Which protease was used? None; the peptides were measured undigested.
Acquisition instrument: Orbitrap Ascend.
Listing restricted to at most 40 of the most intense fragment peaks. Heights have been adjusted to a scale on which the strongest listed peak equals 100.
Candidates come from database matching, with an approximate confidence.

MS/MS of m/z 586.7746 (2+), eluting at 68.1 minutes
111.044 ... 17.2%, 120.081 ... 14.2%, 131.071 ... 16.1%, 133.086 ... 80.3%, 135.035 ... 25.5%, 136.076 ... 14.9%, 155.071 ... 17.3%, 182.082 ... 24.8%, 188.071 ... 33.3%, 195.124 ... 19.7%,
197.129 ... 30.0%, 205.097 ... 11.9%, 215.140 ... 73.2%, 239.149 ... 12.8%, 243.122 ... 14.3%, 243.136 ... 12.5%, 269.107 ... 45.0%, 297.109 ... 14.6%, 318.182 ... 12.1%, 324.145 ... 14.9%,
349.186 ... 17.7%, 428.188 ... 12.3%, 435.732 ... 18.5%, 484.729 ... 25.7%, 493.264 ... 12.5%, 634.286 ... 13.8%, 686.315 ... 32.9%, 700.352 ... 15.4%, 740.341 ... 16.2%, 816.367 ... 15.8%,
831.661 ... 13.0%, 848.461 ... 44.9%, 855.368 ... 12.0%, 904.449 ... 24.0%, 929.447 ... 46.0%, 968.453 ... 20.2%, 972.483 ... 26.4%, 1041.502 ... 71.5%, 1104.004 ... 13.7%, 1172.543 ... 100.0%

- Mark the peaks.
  [(205.097, "y1 +W"), (318.182, "y2 +L"), (904.449, "y7"), (1041.502, "y8 +H"), (269.107, "b2 +MH"), (740.341, "b6"), (855.368, "b7 +D"), (428.188, "b7++"), (968.453, "b8 +L"), (484.729, "b8++"), (1172.543, "precursor")]

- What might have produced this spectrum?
  MHDEKVDLW 0.99